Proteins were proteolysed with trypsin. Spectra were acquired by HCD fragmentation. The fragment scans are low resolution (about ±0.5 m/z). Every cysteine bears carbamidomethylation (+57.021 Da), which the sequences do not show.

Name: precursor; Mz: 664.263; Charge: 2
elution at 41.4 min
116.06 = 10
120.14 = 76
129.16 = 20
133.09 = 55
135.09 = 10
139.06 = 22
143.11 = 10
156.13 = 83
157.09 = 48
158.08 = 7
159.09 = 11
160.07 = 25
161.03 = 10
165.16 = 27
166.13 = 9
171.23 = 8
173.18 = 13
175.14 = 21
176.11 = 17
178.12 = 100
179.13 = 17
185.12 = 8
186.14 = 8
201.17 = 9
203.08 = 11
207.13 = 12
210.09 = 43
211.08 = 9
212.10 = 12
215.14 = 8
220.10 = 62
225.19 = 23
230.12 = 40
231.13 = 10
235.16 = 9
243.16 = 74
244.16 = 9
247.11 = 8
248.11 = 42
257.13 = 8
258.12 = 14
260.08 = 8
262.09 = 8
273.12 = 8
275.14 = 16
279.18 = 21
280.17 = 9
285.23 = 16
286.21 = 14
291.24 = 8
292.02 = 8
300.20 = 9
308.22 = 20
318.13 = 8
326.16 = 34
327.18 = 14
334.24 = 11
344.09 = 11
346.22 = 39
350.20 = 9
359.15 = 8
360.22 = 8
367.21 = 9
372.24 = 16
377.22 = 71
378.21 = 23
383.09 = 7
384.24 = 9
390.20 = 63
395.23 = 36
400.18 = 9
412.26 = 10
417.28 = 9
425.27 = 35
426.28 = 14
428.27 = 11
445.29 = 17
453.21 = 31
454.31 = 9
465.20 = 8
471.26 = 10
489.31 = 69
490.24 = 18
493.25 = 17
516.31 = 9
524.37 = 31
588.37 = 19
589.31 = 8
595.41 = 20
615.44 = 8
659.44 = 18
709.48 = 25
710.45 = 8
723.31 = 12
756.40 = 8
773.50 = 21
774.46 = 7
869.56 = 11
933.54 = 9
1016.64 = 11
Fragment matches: 156.13 y1 +H, 243.16 y2 +S, 390.20 y3 +M(ox), 489.31 y4 +V, 588.37 y5 +V, 659.44 y6 +A, 773.50 y7 +N, 933.54 y8 +C, 248.11 b2 +CS, 395.23 b3 +F, 225.19 y2-H2O, 471.26 y4-H2O, 756.40 y7-NH3, 230.12 b2-H2O, 377.22 b3-H2O, 723.31 b6-NH3, 133.09 a1, 220.10 a2, 367.21 a3, 120.14 immonium F, 378.21 b3-H2O M+1, 490.24 y4 M+1, 589.31 y5 M+1, 774.46 y7 M+1
Match: CSFCNAVVM(ox)SH
Conf.: 0.99
Elemental formula: C53H82N16O18S3 | Matched intensity: 42% | Bonds covered: 9 of 10 | Measured neutral mass: 1326.511 Da